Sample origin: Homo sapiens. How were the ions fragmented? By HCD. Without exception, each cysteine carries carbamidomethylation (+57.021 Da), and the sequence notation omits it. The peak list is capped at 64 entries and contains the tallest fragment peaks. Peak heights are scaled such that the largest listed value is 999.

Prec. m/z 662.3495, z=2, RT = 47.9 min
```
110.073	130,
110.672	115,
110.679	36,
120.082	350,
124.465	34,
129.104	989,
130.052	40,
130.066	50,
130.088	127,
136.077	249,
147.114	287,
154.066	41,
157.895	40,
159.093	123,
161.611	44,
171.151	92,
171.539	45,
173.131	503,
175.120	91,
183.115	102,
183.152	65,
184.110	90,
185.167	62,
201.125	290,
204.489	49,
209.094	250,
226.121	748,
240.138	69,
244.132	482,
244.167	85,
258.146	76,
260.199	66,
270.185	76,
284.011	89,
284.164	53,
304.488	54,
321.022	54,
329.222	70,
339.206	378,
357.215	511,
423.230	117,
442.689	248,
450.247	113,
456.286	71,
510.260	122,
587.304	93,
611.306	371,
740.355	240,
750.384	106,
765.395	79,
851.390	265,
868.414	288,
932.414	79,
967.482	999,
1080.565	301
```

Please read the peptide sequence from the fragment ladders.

Precursor: m/z 662.3495; charge: 2+; neutral mass: 1322.684 Da.

Take water plus a proton (19.018) as the start and read the y series from the C-terminus:
y1 147.114: +128.096 = K
y3 423.230: +276.116 = tentatively E + F, order unknown
y4 510.260: +87.030 = S
y5 611.306: +101.046 = T
y6 740.355: +129.049 = E
y7 868.414: +128.059 = Q
y8 967.482: +99.068 = V
y9 1080.565: +113.083 = L/I
Mass difference, last y ion to MH+: 243.13 = tentatively D + K, or R + S, order unknown

We read the b series from the N-terminus, starting from a proton (1.007):
b2 244.132: +243.125 = tentatively D + K, or R + S, order unknown
b3 357.215: +113.083 = L/I
b4 456.286: +99.071 = V

From these steps alone: [gap 243.125]LVQETS[gap 276.116]K. Read L as L or I.

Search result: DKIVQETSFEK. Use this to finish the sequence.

- DK: calculated 243.122, observed 243.125
- FE: calculated 276.111, observed 276.116
Total: 1322.672 Da calculated, 1322.684 Da from the precursor.

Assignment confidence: high
Annotated peaks: 120.082 immonium F; 129.104 y1-H2O; 130.088 y1-NH3; 147.114 y1; 226.121 b2-H2O; 244.132 b2; 258.146 y2-H2O; 284.164 b5-NH3++; 329.222 a3; 339.206 b3-H2O; 357.215 b3; 423.230 y3; 456.286 b4; 510.260 y4; 611.306 y5; 740.355 y6; 851.390 y7-NH3; 868.414 y7; 967.482 y8; 1080.565 y9